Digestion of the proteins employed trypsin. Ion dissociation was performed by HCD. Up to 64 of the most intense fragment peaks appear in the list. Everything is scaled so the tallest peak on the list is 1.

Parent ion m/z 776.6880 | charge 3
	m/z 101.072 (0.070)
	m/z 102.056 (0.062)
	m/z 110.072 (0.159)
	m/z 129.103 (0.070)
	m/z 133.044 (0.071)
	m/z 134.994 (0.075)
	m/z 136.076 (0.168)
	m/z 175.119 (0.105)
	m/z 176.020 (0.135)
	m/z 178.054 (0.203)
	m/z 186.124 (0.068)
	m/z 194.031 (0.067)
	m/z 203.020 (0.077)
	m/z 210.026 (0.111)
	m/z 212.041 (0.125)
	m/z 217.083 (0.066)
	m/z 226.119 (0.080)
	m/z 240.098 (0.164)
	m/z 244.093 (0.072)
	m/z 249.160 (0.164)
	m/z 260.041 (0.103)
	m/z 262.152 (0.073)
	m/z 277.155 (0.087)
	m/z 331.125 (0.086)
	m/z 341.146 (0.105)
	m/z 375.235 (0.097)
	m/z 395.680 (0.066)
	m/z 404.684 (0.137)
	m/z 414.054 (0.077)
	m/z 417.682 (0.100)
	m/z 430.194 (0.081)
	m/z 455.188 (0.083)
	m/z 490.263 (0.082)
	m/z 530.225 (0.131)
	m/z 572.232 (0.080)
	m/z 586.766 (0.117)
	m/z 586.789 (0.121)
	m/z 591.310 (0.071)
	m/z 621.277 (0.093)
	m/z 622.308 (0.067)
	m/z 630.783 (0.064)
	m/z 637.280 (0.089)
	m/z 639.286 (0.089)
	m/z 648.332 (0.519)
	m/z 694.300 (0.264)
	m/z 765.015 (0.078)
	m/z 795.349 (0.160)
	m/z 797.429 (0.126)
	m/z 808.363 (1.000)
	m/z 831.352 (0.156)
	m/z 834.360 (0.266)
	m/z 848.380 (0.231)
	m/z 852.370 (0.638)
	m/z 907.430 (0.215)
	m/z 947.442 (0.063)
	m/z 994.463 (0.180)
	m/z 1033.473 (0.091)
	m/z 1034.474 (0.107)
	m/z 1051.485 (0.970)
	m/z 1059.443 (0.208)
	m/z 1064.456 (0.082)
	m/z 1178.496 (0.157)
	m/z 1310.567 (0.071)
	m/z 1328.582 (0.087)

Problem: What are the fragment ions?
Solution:
ion	m/z
y7	808.363
y10	1051.485
y6	648.332
b7	848.380
y8	907.430
y9	994.463
Y immonium	136.076
a2	249.160
b10	1178.496
b7-NH3	831.352
y7++	404.684
y10-H2O 13C	1034.474
y1	175.119
y3	375.235
y10-H2O	1033.473
b2	277.155
SEN internal	331.125
b9	1064.456
y4	490.263
NVSE internal	430.194
y2	262.152
NE internal	244.093
C(cam) immonium	133.044
y5	591.310
y7-H2O++	395.680
SE internal	217.083
E immonium	102.056

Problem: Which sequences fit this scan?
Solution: {"LYNEDNVSENVGSVC(cam)GTDLSR": "99%"}

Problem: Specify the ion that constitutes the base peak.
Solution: m/z 808.363 is assigned as y7, that is, the last 7 residues (CGTDLSR), charge 1+.

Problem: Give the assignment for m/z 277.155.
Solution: Identity of m/z 277.155: b2 - the first 2 residues (LY), charge 1+.